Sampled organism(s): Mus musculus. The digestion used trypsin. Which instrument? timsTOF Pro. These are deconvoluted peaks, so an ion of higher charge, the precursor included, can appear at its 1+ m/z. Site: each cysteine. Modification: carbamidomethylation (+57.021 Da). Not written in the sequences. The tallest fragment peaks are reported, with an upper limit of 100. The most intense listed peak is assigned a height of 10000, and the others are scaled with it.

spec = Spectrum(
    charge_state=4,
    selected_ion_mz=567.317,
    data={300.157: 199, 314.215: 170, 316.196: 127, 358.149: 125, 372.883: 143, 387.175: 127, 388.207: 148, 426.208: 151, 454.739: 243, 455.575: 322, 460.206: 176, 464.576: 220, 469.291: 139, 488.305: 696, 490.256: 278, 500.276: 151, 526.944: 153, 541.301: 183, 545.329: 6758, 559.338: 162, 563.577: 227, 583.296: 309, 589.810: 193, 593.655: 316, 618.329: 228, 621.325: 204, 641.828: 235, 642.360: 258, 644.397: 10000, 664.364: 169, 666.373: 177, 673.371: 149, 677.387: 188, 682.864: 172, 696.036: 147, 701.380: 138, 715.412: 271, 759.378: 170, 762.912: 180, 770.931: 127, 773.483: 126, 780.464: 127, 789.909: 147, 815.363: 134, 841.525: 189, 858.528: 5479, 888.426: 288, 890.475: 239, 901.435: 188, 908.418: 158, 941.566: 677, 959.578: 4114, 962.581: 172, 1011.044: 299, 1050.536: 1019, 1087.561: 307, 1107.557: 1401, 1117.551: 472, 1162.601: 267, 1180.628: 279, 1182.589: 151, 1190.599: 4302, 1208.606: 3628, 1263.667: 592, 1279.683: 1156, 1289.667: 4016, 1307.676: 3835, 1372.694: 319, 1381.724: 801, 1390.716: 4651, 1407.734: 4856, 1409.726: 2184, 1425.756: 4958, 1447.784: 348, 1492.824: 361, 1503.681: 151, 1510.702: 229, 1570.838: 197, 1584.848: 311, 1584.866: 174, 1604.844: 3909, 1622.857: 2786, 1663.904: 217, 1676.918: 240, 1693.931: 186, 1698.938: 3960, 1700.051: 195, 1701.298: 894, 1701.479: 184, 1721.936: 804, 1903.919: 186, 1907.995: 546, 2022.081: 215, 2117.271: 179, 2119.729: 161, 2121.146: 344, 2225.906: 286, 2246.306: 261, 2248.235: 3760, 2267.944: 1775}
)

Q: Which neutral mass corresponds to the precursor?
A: That works out to 2265.239 Da: (m/z − 1.00728) × 4.

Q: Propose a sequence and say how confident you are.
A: KPM[Oxidation]VLGHEAAGTVTK[hydroxyisobutyryl]VGELVK [high]

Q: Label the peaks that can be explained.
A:
488.31  y4
545.33  y5
644.40  y6
858.53  y7
959.58  y8
642.36  b6
454.74  b8²⁺
490.26  b9²⁺
1050.54  b10
1107.56  b11
1208.61  b12
1307.68  b13
1622.86  b15
1721.94  b16
593.66  b17³⁺
1908.00  b18
1011.04  b19²⁺
941.57  y8-H2O
1663.90  y16-H2O
2121.15  y20-NH3
1190.60  b12-H2O
1289.67  b13-H2O
1390.72  b14-H2O
1604.84  b15-H2O
1279.68  a13
1693.93  a16
300.16  internal GEL

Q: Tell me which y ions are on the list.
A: y4, y5, y6, y7 and y8.

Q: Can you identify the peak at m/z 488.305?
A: m/z 488.305 = y4; the last 4 residues (ELVK), charge 1+.

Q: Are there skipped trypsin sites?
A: Count: 0.